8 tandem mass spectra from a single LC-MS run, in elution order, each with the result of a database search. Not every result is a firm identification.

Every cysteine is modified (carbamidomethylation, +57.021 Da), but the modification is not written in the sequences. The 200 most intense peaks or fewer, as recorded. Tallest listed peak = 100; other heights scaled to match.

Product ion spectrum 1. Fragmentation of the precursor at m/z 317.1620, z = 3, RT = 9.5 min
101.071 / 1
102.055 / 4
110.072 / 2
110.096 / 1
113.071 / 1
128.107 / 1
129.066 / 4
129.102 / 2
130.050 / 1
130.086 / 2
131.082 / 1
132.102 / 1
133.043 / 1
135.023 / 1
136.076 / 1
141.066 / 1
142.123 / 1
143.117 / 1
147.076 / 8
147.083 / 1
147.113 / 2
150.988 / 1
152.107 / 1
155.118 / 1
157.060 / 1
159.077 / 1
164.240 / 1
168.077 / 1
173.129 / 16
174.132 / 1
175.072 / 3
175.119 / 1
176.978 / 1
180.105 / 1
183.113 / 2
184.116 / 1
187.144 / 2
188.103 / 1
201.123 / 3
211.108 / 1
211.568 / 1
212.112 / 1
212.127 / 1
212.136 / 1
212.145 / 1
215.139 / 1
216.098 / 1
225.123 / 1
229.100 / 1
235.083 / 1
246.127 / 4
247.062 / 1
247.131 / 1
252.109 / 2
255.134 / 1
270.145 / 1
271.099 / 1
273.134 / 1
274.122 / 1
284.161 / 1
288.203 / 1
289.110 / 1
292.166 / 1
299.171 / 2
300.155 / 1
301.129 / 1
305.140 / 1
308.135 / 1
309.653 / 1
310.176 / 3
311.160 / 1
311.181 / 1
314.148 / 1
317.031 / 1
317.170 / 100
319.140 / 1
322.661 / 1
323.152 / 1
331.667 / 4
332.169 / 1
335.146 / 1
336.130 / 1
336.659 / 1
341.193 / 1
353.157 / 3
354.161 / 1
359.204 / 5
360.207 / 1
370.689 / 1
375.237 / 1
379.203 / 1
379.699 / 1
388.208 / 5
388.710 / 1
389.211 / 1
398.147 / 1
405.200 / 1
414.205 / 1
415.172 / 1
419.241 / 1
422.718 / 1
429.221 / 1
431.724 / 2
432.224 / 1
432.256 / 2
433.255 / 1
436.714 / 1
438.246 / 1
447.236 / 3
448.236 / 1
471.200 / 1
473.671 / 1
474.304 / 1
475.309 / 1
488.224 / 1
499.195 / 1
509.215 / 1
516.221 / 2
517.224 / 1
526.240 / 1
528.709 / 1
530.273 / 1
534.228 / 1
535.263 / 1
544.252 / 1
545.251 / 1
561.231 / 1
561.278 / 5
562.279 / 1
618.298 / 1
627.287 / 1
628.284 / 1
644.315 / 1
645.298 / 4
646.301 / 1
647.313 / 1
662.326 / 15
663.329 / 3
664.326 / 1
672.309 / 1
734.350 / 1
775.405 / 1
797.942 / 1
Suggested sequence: SSLTNHYK
Match probability: 0.99
Intensity explained: 42%
Fragment matches:
110.072: immonium H
129.102: y_1-H2O
130.086: y_1-NH3
136.076: immonium Y
147.076: a_2
147.113: y_1
157.060: b_2-H2O
173.129: SL-CO internal
174.132: SL-CO internal+i
175.072: b_2
183.113: SL-H2O internal
184.116: SL-H2O internal+i
187.144: LT-CO internal
188.103: TN-CO internal
201.123: SL internal
215.139: LT internal
216.098: TN internal
252.109: NH internal
270.145: b_3-H2O
273.134: HY-CO internal
292.166: y_2-H2O
301.129: HY internal
310.176: y_2
311.160: precursor-H2O^3
311.181: y_2+i
322.661: y_5-H2O^2
323.152: y_5-NH3^2
331.667: y_5^2
332.169: y_5^2+i
335.146: TNH-H2O internal
353.157: TNH internal
354.161: TNH internal+i
379.203: y_6-H2O^2
379.699: y_6-NH3^2
388.208: y_6^2
388.710: y_6^2+i
389.211: y_6^2+2i
415.172: NHY internal
422.718: y_7-H2O^2
429.221: y_3-H2O
431.724: y_7^2
432.224: y_7^2+i
447.236: y_3
448.236: y_3+i
516.221: TNHY internal
517.224: TNHY internal+i
544.252: y_4-NH3
545.251: y_4-NH3+i
561.278: y_4
562.279: y_4+i
644.315: y_5-H2O
645.298: y_5-NH3
646.301: y_5-NH3+i
662.326: y_5
663.329: y_5+i
664.326: y_5+2i
775.405: y_6

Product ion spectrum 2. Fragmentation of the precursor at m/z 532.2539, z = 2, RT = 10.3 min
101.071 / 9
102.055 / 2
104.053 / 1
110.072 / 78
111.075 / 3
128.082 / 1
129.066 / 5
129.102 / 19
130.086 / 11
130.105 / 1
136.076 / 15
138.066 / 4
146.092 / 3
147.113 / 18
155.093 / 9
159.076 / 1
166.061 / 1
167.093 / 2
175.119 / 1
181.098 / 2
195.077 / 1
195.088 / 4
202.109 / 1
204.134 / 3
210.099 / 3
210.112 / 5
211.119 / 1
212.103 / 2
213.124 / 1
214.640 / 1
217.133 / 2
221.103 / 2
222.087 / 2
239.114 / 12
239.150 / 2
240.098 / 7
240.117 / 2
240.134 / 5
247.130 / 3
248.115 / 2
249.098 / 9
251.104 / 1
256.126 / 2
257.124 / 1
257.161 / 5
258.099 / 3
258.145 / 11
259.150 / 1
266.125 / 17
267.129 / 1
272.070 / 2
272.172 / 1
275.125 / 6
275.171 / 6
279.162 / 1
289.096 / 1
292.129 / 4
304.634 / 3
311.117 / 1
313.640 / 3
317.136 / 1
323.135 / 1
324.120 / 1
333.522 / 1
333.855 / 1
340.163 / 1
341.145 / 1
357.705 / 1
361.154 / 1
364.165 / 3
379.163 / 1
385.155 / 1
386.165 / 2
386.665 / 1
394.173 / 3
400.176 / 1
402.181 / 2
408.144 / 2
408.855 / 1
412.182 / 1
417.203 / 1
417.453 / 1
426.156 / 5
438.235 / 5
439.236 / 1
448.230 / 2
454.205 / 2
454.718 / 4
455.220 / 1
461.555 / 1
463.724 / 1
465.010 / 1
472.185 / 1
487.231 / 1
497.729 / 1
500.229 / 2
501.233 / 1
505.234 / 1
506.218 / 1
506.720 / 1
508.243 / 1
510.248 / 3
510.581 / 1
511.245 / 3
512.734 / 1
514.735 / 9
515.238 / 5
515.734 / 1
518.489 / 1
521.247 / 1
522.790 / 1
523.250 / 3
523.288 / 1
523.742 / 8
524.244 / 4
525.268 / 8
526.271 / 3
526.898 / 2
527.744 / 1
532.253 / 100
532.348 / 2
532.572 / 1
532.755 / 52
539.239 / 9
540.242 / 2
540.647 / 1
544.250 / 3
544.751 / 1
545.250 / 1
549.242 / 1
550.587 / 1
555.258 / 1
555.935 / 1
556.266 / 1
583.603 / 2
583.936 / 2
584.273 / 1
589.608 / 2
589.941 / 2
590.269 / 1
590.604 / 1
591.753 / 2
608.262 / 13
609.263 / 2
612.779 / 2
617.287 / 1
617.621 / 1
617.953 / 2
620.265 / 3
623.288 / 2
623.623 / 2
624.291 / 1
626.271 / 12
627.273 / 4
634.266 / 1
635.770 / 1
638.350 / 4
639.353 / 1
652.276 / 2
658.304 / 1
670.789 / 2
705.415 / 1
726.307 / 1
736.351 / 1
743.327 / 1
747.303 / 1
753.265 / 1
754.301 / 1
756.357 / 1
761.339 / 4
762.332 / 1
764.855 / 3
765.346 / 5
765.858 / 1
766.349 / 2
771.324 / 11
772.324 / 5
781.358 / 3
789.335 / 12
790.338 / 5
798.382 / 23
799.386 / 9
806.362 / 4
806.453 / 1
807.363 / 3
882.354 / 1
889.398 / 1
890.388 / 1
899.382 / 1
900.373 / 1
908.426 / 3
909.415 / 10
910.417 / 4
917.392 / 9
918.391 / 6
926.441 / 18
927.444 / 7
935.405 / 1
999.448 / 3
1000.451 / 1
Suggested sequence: HQCISYQK
Match probability: 0.99
Intensity explained: 72%
Fragment matches:
101.071: immonium Q
110.072: immonium H
111.075: immonium H+i
129.102: y_1-H2O
130.086: y_1-NH3
130.105: y_1-H2O+i
136.076: immonium Y
147.113: y_1
248.115: b_2-H2O
249.098: b_2-NH3
251.104: SY internal
257.161: y_2-H2O
258.145: y_2-NH3
259.150: y_2-NH3+i
266.125: b_2
267.129: b_2+i
275.171: y_2
289.096: QC internal
292.129: YQ internal
304.634: b_5-H2O^2
313.640: b_5^2
361.154: CIS internal
379.163: SYQ internal
386.165: b_6-H2O^2
386.665: b_6-H2O^2+i
402.181: QCI internal
408.144: b_3-H2O
426.156: b_3
438.235: y_3
439.236: y_3+i
454.718: y_7-H2O^2
455.220: y_7-H2O^2+i
463.724: y_7^2
508.243: y_4-NH3
511.245: a_4
523.250: precursor-H2O^2
523.742: precursor-NH3^2
524.244: precursor-NH3^2+i
525.268: y_4
526.271: y_4+i
532.253: precursor^2
532.755: precursor^2+i
539.239: b_4
540.242: b_4+i
608.262: b_5-H2O
609.263: b_5-H2O+i
626.271: b_5
627.273: b_5+i
638.350: y_5
639.353: y_5+i
761.339: a_6
771.324: b_6-H2O
772.324: b_6-H2O+i
781.358: y_6-NH3
789.335: b_6
790.338: b_6+i
798.382: y_6
799.386: y_6+i
889.398: a_7
899.382: b_7-H2O
900.373: b_7-NH3
908.426: y_7-H2O
909.415: y_7-NH3
910.417: y_7-NH3+i
917.392: b_7
918.391: b_7+i
926.441: y_7
927.444: y_7+i

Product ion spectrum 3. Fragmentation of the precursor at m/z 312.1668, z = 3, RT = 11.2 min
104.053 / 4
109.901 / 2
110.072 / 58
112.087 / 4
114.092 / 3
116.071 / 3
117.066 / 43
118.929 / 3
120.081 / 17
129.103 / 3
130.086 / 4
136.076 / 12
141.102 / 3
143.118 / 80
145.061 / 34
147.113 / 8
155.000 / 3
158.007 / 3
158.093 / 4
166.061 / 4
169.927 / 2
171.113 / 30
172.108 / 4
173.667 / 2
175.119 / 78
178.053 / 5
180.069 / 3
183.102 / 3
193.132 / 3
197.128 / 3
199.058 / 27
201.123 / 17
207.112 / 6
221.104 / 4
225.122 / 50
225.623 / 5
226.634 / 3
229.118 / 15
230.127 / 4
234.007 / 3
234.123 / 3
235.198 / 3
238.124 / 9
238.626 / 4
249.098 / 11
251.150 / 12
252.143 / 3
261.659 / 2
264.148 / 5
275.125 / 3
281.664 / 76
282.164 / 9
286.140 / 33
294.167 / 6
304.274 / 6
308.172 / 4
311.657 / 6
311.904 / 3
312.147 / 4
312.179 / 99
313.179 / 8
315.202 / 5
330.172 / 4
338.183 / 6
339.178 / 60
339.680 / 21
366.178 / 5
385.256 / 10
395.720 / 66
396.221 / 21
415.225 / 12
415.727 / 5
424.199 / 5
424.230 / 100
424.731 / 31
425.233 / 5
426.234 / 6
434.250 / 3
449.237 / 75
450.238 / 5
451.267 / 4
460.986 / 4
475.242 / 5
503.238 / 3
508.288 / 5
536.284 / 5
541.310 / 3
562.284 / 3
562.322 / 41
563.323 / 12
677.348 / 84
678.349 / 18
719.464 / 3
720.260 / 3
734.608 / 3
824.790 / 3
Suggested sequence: SGLDLHHR
Match probability: 0.99
Intensity explained: 75%
Fragment matches:
110.072: immonium H
112.087: immonium R-NH3
117.066: a_2
143.118: GL-CO internal
145.061: b_2
158.093: y_1-NH3
171.113: GL internal
175.119: y_1
201.123: LD-CO internal
225.122: y_3^2
225.623: y_3^2+i
229.118: LD internal
251.150: LH internal
264.148: y_6^3
275.125: HH internal
281.664: y_4^2
282.164: y_4^2+i
286.140: GLD internal
294.167: y_2-H2O
330.172: y_5-H2O^2
339.178: y_5^2
339.680: y_5^2+i
366.178: DLH internal
395.720: y_6^2
396.221: y_6^2+i
415.225: y_7-H2O^2
415.727: y_7-H2O^2+i
424.230: y_7^2
424.731: y_7^2+i
425.233: y_7^2+2i
449.237: y_3
450.238: y_3+i
503.238: DLHH internal
562.322: y_4
563.323: y_4+i
677.348: y_5
678.349: y_5+i

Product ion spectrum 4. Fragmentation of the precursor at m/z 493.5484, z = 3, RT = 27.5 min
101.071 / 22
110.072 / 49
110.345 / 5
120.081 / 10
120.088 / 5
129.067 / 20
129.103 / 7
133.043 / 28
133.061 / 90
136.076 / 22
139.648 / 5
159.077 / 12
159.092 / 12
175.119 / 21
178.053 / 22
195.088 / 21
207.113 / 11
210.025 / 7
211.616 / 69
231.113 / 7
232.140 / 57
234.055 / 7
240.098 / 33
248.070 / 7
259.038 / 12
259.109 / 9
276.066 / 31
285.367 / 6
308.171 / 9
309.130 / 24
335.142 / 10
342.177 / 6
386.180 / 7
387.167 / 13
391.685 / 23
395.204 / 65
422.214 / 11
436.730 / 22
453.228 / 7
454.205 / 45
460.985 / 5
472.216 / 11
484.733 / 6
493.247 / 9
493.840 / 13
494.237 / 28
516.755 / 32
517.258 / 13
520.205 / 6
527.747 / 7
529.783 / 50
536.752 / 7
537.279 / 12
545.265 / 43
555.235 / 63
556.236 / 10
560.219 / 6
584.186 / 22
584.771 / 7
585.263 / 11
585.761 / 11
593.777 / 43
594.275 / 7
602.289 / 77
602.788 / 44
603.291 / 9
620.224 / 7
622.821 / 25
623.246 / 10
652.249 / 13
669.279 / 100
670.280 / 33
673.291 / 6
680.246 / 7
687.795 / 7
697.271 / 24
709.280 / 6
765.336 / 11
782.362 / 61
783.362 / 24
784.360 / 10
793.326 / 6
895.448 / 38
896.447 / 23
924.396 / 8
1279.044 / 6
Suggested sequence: DCNGHLLNCYGR
Match probability: 0.99
Intensity explained: 61%
Fragment matches:
110.072: immonium H
133.043: immonium C(cam)
136.076: immonium Y
175.119: y_1
195.088: GH internal
232.140: y_2
248.070: a_2
276.066: b_2
308.171: GHL internal
309.130: NGH internal
335.142: y_5^2
391.685: y_6^2
395.204: y_3
422.214: NGHL internal
516.755: y_8^2
517.258: y_8^2+i
536.752: y_9-NH3^2
545.265: y_9^2
555.235: y_4
556.236: y_4+i
584.186: b_5
593.777: y_10-NH3^2
594.275: y_10-NH3^2+i
602.289: y_10^2
602.788: y_10^2+i
603.291: y_10^2+2i
652.249: y_5-NH3
669.279: y_5
670.280: y_5+i
680.246: b_6-NH3
697.271: b_6
765.336: y_6-NH3
782.362: y_6
783.362: y_6+i
784.360: y_6+2i
793.326: b_7-NH3
895.448: y_7
896.447: y_7+i
924.396: b_8

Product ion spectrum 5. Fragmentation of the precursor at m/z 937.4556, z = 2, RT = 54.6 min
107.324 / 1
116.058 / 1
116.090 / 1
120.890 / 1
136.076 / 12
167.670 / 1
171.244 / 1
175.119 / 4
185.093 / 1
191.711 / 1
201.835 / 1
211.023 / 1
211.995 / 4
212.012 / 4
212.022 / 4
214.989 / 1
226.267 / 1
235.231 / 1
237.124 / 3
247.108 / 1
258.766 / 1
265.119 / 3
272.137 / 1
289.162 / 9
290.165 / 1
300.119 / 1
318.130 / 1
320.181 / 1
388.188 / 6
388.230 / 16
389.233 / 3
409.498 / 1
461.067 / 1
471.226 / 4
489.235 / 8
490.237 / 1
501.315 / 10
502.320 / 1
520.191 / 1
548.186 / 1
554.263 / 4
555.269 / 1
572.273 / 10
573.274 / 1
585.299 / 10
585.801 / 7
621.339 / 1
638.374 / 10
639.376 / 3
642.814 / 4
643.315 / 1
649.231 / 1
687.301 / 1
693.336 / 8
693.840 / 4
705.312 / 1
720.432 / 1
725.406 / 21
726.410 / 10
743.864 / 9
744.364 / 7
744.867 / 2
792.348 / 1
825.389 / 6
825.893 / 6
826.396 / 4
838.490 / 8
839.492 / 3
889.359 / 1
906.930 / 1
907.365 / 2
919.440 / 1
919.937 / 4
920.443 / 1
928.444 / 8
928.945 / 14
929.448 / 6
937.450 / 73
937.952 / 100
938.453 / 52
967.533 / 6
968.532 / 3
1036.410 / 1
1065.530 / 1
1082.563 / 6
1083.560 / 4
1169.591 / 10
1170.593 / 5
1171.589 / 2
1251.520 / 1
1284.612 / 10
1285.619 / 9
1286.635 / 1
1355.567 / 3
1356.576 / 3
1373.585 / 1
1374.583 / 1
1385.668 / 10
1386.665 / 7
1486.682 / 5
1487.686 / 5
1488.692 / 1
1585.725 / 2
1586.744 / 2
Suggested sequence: [Gln->pyro-Glu]-QIYTTDSDEISHIVNR
Match probability: 0.99
Intensity explained: 92%
Fragment matches:
136.076: immonium Y
175.119: y_1
237.124: YT-CO internal
247.108: YT-H2O internal
265.119: YT internal
272.137: y_2-NH3
289.162: y_2
290.165: y_2+i
300.119: TTD-H2O internal
318.130: TTD internal
388.188: b_3
388.230: y_3
389.233: y_3+i
471.226: b_4-H2O
489.235: b_4
490.237: b_4+i
501.315: y_4
502.320: y_4+i
572.273: b_5-H2O
573.274: b_5-H2O+i
585.299: y_10^2
585.801: y_10^2+i
638.374: y_5
639.376: y_5+i
642.814: y_11^2
643.315: y_11^2+i
687.301: b_12^2
693.336: y_12^2
693.840: y_12^2+i
705.312: b_6
725.406: y_6
726.410: y_6+i
743.864: y_13^2
744.364: y_13^2+i
744.867: y_13^2+2i
792.348: b_7
825.389: y_14^2
825.893: y_14^2+i
826.396: y_14^2+2i
838.490: y_7
839.492: y_7+i
889.359: b_8-H2O
907.365: b_8
928.444: precursor-H2O^2
928.945: precursor-NH3^2
929.448: precursor-NH3^2+i
937.450: precursor^2
937.952: precursor^2+i
938.453: precursor^2+2i
967.533: y_8
968.532: y_8+i
1036.410: b_9
1065.530: y_9-NH3
1082.563: y_9
1083.560: y_9+i
1169.591: y_10
1170.593: y_10+i
1171.589: y_10+2i
1284.612: y_11
1285.619: y_11+i
1355.567: b_12-H2O
1356.576: b_12-H2O+i
1373.585: b_12
1374.583: b_12+i
1385.668: y_12
1386.665: y_12+i
1486.682: b_13
1487.686: b_13+i
1488.692: b_13+2i
1585.725: b_14

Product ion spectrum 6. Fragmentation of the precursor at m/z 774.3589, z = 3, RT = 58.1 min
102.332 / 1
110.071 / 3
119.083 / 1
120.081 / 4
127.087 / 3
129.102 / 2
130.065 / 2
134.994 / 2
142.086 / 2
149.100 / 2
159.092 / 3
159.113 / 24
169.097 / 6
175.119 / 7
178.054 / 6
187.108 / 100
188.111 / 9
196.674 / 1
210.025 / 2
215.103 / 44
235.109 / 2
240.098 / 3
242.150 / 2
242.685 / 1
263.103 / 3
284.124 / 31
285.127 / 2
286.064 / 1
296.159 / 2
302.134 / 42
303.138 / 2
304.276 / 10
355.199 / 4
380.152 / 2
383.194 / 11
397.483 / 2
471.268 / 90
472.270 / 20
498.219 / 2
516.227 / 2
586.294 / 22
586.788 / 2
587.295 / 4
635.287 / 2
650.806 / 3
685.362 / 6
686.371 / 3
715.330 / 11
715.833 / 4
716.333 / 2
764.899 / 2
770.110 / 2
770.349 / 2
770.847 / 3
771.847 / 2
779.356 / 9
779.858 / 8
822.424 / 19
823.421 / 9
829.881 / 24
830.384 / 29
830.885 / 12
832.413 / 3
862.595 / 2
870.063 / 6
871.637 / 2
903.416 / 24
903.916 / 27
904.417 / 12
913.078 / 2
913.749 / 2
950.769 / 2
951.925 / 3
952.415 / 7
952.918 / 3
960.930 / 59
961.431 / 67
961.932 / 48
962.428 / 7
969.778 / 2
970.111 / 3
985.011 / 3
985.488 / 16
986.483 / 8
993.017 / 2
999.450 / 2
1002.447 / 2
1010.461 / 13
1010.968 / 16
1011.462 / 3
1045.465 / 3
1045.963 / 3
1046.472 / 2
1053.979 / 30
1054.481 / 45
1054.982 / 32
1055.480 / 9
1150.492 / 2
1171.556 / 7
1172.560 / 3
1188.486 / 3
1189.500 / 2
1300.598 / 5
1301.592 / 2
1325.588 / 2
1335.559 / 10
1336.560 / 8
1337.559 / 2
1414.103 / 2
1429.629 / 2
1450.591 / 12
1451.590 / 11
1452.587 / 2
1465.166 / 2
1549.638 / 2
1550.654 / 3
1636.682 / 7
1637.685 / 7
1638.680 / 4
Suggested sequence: DVSVDFTQEEWYHVDPAQR
Match probability: 0.99
Intensity explained: 85%
Fragment matches:
110.071: immonium H
120.081: immonium F
159.092: immonium W
169.097: PA internal
175.119: y_1
187.108: a_2
188.111: a_2+i
215.103: b_2
235.109: DF-CO internal
263.103: DF internal
284.124: b_3-H2O
285.127: b_3-H2O+i
302.134: b_3
303.138: b_3+i
383.194: b_4-H2O
471.268: y_4
472.270: y_4+i
498.219: b_5-H2O
516.227: b_5
586.294: y_5
587.295: y_5+i
650.806: y_10^2
685.362: y_6
686.371: y_6+i
715.330: y_11^2
715.833: y_11^2+i
716.333: y_11^2+2i
770.349: y_12-H2O^2
770.847: y_12-NH3^2
779.356: y_12^2
779.858: y_12^2+i
822.424: y_7
823.421: y_7+i
829.881: y_13^2
830.384: y_13^2+i
830.885: y_13^2+2i
903.416: y_14^2
903.916: y_14^2+i
904.417: y_14^2+2i
951.925: y_15-H2O^2
952.415: y_15-NH3^2
952.918: y_15-NH3^2+i
960.930: y_15^2
961.431: y_15^2+i
961.932: y_15^2+2i
962.428: y_15^2+3i
985.488: y_8
986.483: y_8+i
1010.461: y_16^2
1010.968: y_16^2+i
1011.462: y_16^2+2i
1045.465: y_17-NH3^2
1045.963: y_17-NH3^2+i
1046.472: y_17-NH3^2+2i
1053.979: y_17^2
1054.481: y_17^2+i
1054.982: y_17^2+2i
1055.480: y_17^2+3i
1150.492: b_10
1171.556: y_9
1172.560: y_9+i
1300.598: y_10
1301.592: y_10+i
1636.682: b_13
1637.685: b_13+i
1638.680: b_13+2i

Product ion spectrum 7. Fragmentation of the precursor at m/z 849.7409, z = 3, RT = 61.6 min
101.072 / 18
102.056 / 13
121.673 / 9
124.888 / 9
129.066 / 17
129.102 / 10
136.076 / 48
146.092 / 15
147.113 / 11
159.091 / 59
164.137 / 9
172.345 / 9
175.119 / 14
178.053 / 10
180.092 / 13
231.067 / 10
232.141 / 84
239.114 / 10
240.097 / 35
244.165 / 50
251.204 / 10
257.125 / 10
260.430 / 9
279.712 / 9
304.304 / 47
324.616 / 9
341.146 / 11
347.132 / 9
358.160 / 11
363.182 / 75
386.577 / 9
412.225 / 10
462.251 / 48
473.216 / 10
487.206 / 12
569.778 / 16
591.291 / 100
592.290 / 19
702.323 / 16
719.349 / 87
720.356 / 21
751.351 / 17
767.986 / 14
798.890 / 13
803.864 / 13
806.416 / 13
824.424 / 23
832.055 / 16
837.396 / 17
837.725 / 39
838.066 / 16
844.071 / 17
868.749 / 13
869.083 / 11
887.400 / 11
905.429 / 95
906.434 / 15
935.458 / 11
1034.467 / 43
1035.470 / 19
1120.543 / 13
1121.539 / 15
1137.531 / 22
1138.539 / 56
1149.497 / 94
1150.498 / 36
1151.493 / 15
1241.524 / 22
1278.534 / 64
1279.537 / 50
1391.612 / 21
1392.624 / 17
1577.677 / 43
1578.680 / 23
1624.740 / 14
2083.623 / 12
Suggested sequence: EWRQKLQGELEDEWQEVMGR isolated at M+1
Match probability: 0.75
Not ruled out: EWRQKLQ[Deamidated]GELEDEWQEVMGR (confidence 0.10); EWRQ[Deamidated]KLQGELEDEWQEVMGR (confidence 0.05)
Fragment matches (top candidate):
101.072: immonium Q
102.056: a_1
159.091: immonium W
175.119: y_1
232.141: y_2
358.160: LED internal
363.182: y_3
412.225: b_6-H2O^2
462.251: y_4
487.206: ELED internal
569.778: b_9-NH3^2
591.291: y_5
592.290: y_5+i
702.323: y_6-NH3
719.349: y_6
720.356: y_6+i
824.424: b_6-NH3
887.400: y_7-H2O
905.429: y_7
906.434: y_7+i
1034.467: y_8
1035.470: y_8+i
1138.539: b_9-NH3
1149.497: y_9
1150.498: y_9+i
1151.493: y_9+2i
1278.534: y_10
1279.537: y_10+i
1391.612: y_11
1392.624: y_11+i
1577.677: y_13
1578.680: y_13+i
1624.740: b_13-NH3

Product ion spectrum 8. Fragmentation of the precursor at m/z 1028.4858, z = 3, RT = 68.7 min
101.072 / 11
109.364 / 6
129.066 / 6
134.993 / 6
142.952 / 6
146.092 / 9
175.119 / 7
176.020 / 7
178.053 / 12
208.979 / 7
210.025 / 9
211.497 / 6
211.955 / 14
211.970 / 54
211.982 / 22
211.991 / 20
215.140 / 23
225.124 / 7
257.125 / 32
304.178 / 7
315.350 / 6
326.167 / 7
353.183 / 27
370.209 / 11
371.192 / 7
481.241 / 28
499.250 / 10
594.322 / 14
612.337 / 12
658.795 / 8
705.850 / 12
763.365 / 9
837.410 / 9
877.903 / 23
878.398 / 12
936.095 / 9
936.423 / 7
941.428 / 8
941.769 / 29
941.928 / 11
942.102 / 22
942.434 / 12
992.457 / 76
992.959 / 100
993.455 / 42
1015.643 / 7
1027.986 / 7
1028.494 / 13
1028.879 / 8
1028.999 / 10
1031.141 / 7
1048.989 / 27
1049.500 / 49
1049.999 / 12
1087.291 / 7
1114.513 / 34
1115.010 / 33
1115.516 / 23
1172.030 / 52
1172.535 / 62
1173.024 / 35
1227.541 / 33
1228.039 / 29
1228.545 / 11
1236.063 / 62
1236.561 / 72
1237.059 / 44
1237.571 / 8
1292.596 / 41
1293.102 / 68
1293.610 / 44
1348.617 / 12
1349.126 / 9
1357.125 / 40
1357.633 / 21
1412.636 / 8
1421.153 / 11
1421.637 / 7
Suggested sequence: EIQQLQDMITQNDDDVFFRELEAER isolated at M+1
Match probability: 0.90
Intensity explained: 71%
Fragment matches:
101.072: immonium Q
175.119: y_1
215.140: a_2
225.124: b_2-H2O
257.125: QQ internal
304.178: FR internal
353.183: b_3-H2O
370.209: IQQ internal
371.192: b_3
481.241: b_4-H2O
499.250: b_4
594.322: b_5-H2O
612.337: b_5
705.850: y_11^2
763.365: y_12^2
837.410: b_7-H2O
877.903: y_14^2
878.398: y_14^2+i
941.928: y_15^2
942.434: y_15^2+i
992.457: y_16^2
992.959: y_16^2+i
993.455: y_16^2+2i
1048.989: y_17^2
1049.500: y_17^2+i
1049.999: y_17^2+2i
1114.513: y_18^2
1115.010: y_18^2+i
1115.516: y_18^2+2i
1172.030: y_19^2
1172.535: y_19^2+i
1227.541: y_20-NH3^2
1228.039: y_20-NH3^2+i
1228.545: y_20-NH3^2+2i
1236.063: y_20^2
1236.561: y_20^2+i
1237.059: y_20^2+2i
1237.571: y_20^2+3i
1292.596: y_21^2
1293.102: y_21^2+i
1293.610: y_21^2+2i

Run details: Source organism: Homo sapiens. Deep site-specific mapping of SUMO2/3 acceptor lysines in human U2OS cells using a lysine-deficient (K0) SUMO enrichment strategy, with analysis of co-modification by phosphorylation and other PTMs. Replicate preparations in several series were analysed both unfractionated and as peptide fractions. Experimental condition: strain: U2OS; material: cells; method: Q Exactive HF; fraction: F2. Protease: trypsin. Precursors were fragmented using HCD.